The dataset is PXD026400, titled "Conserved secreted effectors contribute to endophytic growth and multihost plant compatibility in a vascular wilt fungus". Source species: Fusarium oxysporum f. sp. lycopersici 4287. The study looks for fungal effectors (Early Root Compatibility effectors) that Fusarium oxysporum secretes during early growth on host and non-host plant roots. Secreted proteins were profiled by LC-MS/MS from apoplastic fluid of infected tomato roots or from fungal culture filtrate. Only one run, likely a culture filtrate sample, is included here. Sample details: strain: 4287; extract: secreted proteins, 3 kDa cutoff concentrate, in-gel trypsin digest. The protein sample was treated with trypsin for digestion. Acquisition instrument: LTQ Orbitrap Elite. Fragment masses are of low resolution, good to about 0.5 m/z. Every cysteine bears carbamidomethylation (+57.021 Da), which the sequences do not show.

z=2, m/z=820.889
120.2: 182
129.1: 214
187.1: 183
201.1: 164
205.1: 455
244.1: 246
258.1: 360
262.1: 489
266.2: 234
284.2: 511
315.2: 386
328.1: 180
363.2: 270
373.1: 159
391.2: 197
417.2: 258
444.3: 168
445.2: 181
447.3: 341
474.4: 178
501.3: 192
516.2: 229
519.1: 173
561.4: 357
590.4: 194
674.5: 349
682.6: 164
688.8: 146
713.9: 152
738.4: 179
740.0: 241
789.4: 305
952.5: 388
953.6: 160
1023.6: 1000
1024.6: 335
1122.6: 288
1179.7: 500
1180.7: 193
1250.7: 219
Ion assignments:
y2	284.2
y3	447.3
y4	561.4
y5	674.5
y6	789.4
y7	952.5
y8	1023.6
y9	1122.6
y10	1179.7
y11	1250.7
b2	205.1
b3	262.1
b4	391.2
b6	519.1
y1-H2O	129.1
y2-H2O	266.2
y14-H2O^2	738.4
b2-H2O	187.1
b3-H2O	244.1
b4-H2O	373.1
b5-H2O	444.3
b5-NH3	445.2
b6-H2O	501.3
a4	363.2
y10^2 or a7	590.4
y7 iso1	953.6
y8 iso1	1024.6
y10 iso1	1180.7
Assignment: FGGEAGVAYDINYHK
How sure: 99%
Modified residues: none | Elemental formula: C75H105N19O23 | Calculated monoisotopic mass: 1639.7631 Da | Intensity explained: 76% | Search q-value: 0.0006 | Order not fixed by the main ion series: F1-G2, H14-K15